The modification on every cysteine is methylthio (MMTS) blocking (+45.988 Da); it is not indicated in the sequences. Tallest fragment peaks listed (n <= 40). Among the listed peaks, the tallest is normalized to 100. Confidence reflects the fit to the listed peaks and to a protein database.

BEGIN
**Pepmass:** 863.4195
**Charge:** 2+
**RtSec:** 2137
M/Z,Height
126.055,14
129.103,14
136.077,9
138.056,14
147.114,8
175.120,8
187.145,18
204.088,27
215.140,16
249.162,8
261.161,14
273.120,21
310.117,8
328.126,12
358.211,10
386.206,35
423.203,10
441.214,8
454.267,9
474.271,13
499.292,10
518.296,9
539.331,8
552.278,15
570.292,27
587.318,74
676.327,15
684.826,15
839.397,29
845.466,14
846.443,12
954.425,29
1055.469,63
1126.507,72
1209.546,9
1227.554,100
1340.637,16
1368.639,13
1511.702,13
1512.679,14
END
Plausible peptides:
- ITGNLTATDYSDEVAR (confidence 0.99)
Modified residues: none; Chemical formula: C72H116N20O29; Monoisotopic mass: 1724.8217 Da; Precursor mass error: +1.6 ppm; Share of listed intensity explained: 58%; Bonds covered: 10 of 15; Protein match: Probable 2-methylcitrate dehydratase (PDH1, Q12428); Organism: Saccharomyces cerevisiae; Measured neutral mass: 1724.824 Da; Order taken from the database: I1-T2, G3-N4, S11-D12, E13-A15
What each peak is: {"175.120": "y1", "474.271": "y4", "676.327": "y6", "839.397": "y7", "954.425": "y8", "1055.469": "y9", "1126.507": "y10", "1227.554": "y11", "1340.637": "y12", "1511.702": "y14", "215.140": "b2", "386.206": "b4", "499.292": "b5", "1209.546": "y11-H2O", "187.145": "a2", "358.211": "a4", "273.120": "int. TGN", "136.077": "Imm-Y"}

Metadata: organism=Saccharomyces cerevisiae. The sample: material: mitochondria; method: Orbitrap Exploris 480, DDA positive mode. Proteins were cut into peptides with trypsin.